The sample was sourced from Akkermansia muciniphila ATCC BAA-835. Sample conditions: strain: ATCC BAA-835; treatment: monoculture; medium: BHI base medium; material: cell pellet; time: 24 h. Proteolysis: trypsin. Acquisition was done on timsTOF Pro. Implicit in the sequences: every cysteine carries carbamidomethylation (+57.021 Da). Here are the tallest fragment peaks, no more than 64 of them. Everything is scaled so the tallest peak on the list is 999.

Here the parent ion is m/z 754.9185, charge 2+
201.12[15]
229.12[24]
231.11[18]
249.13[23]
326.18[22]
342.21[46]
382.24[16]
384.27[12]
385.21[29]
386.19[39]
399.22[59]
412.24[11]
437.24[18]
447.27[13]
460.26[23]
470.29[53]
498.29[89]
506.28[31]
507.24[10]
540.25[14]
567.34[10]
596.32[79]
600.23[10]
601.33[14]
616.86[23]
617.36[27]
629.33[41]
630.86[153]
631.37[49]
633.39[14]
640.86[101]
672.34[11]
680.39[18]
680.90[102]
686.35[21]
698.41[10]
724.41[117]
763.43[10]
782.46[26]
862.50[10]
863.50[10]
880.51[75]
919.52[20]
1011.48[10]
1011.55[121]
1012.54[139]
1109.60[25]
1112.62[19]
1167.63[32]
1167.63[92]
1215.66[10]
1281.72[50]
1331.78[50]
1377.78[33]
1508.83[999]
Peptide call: DLIGVMGVKPIHVM
Match confidence: 99%
Runners-up: none
Modifications: none
Monoisotopic mass: 1507.8255 Da
Mass error: -2.0 ppm
Bonds covered: 11 of 13
Neutral mass: 1507.822 Da
Stretches of unproven order: D1-L2, P10-I11
Interpreted peaks: 1508.83 -> prec, 630.86 -> b12++, 1012.54 -> y9 M+1, 1011.55 -> y9, 724.41 -> y6, 640.86 -> y12++, 1167.63 -> y11, 498.29 -> b5, 596.32 -> y5, 880.51 -> y8, 399.22 -> b4, 470.29 -> a5, 342.21 -> b3, 629.33 -> b6, 386.19 -> y3, 506.28 -> y9++, 229.12 -> b2, 249.13 -> y2, 686.35 -> b7, 680.39 -> b13++, 382.24 -> internal GVKP, 201.12 -> a2, 447.27 -> internal PIHV, 412.24 -> y7++